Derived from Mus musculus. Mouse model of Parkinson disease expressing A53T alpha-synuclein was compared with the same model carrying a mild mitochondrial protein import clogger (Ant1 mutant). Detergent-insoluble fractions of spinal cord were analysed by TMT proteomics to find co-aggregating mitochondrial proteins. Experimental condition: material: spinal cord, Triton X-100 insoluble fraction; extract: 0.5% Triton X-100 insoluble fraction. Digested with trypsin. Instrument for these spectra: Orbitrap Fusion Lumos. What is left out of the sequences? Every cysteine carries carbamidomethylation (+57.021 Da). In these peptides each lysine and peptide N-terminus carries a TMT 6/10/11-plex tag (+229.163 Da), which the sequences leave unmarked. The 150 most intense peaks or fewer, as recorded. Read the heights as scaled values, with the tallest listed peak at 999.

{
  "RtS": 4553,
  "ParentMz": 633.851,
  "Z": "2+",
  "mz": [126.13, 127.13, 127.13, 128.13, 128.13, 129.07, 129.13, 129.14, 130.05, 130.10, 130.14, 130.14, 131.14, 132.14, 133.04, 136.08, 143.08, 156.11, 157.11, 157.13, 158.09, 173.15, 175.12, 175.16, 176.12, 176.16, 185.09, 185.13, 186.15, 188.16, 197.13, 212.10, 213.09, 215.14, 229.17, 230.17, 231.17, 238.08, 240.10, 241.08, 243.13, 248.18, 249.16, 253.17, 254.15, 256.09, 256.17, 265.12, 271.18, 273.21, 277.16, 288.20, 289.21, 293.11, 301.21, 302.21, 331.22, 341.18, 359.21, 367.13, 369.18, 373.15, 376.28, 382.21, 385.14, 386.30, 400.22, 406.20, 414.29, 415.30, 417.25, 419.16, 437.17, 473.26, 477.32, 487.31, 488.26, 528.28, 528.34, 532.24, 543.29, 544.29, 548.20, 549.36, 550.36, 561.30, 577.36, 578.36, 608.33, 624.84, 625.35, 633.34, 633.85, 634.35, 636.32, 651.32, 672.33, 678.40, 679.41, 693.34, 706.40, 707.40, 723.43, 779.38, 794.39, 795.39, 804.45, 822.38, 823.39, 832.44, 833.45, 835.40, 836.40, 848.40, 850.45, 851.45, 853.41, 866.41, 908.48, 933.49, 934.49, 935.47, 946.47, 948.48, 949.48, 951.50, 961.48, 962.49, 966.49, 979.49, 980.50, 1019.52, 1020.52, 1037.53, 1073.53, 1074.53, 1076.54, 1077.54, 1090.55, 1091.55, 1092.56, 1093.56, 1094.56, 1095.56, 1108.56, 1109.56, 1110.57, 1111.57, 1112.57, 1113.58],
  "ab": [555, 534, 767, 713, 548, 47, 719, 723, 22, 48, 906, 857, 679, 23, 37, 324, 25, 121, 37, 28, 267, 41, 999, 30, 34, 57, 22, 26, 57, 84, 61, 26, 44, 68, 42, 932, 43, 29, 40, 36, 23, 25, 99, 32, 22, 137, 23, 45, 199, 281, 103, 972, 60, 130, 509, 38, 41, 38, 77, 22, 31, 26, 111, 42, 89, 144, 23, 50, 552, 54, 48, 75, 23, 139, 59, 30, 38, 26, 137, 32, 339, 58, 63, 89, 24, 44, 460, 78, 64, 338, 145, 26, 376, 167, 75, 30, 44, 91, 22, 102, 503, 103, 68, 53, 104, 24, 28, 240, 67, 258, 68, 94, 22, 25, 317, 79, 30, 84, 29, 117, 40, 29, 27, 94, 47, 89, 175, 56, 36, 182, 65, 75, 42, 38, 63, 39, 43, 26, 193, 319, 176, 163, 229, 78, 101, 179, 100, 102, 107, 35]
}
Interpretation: AIYGTDELR, probability 99%
Theoretical neutral mass: 1265.6819 Da; Explained intensity: 70%; Bonds covered: 6 of 8; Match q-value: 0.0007; Protein's organism: Mus musculus
Assigned peaks: tag reporter 126.13 | tag reporter 127.13 | tag reporter 127.13 | tag reporter 128.13 | tag reporter 128.13 | tag reporter 129.13 | tag reporter 129.14 | tag reporter 130.14 | tag reporter 130.14 | tag reporter 131.14 | tag reporter isotope 132.14 | Imm-Y 136.08 | y1-H2O 157.11 | y1-NH3 158.09 | y1 175.12 | y1 isotope 176.12 | internal EL-CO 215.14 | cleaved tag 230.17 | cleaved tag isotope 231.17 | internal EL 243.13 | internal IY-CO 249.16 | y2-NH3 271.18 | a1 273.21 | internal IY 277.16 | y2 288.20 | y2 isotope 289.21 | b1 301.21 | b1 isotope 302.21 | a2 386.30 | y3-NH3 400.22 | b2 414.29 | b2 isotope 415.30 | y3 417.25 | internal YGTD 437.17 | a3 549.36 | a3 isotope 550.36 | b3 577.36 | b3 isotope 578.36 | precursor-H2O^2 624.84 | precursor-H2O^2 isotope 625.35 | precursor^2 633.85 | precursor^2 isotope 634.35 | y6-H2O 672.33 | b6-H2O 832.44 | b6-H2O isotope 833.45 | y7-H2O 835.40 | y7-H2O isotope 836.40 | b6 850.45 | b6 isotope 851.45 | y7 853.41 | y8-H2O 948.48 | y8-H2O isotope 949.48 | a7 951.50 | b7-H2O 961.48 | b7-H2O isotope 962.49 | y8 966.49 | b7 979.49 | b7 isotope 980.50